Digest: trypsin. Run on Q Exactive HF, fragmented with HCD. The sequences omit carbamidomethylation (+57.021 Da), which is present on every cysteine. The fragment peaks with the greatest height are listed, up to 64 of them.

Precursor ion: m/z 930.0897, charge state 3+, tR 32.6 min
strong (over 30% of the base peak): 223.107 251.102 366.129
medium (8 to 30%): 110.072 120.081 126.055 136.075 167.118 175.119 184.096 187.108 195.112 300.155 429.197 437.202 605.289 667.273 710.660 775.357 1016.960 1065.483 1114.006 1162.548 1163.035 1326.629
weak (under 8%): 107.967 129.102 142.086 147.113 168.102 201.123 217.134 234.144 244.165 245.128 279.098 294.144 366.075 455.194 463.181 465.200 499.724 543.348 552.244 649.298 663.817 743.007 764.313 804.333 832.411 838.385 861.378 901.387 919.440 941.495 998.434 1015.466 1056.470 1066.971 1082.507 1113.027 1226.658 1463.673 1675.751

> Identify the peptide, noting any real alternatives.
SYDVPPPPMEPDHPFYSNISK[Succinyl]DR
Confidence in the match: 99%

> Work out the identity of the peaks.
110.072 [immonium H]; 120.081 [immonium F]; 136.075 [immonium Y]; 167.118 [int PP-CO]; 175.119 [y1+]; 195.112 [int PP]; 201.123 [int IS]; 217.134 [int PF-CO]; 223.107 [a2+]; 245.128 [int PF]; 251.102 [b2+]; 279.098 [int YD]; 294.144 [y4-H2O++]; 366.129 [b3+]; 437.202 [a4+]; 455.194 [int PPME]; 465.200 [b4+]; 552.244 [int PPPME]; 605.289 [y4+]; 649.298 [int PPPPME]; 663.817 [y10++]; 667.273 [int PPMEPD]; 832.411 [y6+]; 838.385 [y13++]; 919.440 [y7+]; 1016.960 [y16++]; 1056.470 [y17-H2O++]; 1065.483 [y17++]; 1082.507 [y8+]; 1114.006 [y18++]; 1162.548 [y19++]; 1326.629 [y10+]; 1463.673 [y11+]; 1675.751 [y13+]